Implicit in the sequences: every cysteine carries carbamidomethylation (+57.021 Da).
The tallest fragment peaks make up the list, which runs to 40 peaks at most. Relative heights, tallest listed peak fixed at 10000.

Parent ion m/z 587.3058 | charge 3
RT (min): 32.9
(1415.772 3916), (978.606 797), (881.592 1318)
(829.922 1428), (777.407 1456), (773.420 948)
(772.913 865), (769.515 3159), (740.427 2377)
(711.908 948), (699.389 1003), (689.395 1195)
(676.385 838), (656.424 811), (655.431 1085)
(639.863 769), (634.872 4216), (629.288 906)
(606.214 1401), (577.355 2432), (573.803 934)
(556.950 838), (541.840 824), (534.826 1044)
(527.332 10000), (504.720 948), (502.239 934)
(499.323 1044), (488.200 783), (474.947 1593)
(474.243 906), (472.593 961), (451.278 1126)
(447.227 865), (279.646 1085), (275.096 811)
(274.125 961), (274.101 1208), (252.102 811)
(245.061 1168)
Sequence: TDGAM[+15.9949]DASNLLKPALAR (prob. 99%)
Molecular formula: C73H126N22O26S; Calculated monoisotopic mass: 1758.8934 Da; Precursor error: +1.2 ppm; Explained intensity: 46%; Cleavages seen: 9 of 16; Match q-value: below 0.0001; Organism: Brucella abortus; Neutral mass: 1758.896 Da
Identified fragments: 527.332 y5, 655.431 y6, 881.592 y8, 541.840 y10²⁺, 577.355 y11²⁺, 634.872 y12²⁺, 1415.772 y13, 829.922 y16²⁺, 274.101 b3, 978.606 y9-NH3, 699.389 y13-H2O²⁺

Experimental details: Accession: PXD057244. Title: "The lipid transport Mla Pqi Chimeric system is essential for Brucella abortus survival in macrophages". The sample material stems from Brucella abortus. Recorded for this sample: material: cell lysate; extract: Strep-tag affinity pull-down of MpcA (MagStrep XT beads). The protease used was trypsin. Data acquired on timsTOF Pro.